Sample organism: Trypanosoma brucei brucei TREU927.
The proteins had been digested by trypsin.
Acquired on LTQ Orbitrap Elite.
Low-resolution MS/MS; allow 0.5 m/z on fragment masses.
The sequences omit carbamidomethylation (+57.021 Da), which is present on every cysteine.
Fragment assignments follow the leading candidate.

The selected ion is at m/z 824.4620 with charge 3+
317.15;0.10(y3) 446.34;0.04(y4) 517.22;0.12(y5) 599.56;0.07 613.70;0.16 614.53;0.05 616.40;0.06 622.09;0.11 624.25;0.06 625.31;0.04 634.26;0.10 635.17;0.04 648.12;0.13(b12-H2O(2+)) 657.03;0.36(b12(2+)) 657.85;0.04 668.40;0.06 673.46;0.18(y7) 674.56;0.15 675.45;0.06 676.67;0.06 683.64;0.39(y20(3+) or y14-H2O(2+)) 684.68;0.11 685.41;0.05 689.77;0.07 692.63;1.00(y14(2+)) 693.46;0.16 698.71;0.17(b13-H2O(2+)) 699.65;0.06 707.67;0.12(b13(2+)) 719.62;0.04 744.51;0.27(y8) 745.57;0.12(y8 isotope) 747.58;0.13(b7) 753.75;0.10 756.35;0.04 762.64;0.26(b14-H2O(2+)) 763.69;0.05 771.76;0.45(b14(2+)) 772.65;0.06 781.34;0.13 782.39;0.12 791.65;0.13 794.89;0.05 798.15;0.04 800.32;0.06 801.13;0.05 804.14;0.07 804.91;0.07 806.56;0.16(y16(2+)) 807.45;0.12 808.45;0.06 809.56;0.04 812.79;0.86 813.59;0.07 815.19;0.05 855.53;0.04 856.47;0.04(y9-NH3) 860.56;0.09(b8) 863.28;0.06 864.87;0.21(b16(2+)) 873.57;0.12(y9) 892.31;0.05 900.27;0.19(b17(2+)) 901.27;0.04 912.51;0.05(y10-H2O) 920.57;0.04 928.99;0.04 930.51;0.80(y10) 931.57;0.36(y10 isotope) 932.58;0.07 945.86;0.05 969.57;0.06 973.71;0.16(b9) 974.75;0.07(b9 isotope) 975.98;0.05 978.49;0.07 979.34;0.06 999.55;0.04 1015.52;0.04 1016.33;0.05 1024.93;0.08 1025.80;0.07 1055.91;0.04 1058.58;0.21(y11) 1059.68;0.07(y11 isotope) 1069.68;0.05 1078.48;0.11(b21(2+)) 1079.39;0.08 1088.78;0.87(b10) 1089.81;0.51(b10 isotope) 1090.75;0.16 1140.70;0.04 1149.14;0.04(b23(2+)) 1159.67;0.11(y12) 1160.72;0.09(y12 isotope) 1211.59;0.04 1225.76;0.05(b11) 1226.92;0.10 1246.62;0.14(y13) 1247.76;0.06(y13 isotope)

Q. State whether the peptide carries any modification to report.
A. No, none to report.

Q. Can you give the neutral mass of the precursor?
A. Multiplying (m/z − 1.00728) by 3 gives a neutral mass of 2470.364 Da.

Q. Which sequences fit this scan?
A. LGPRPLIILDHSTKGEAGVAEAAR
Confidence: firm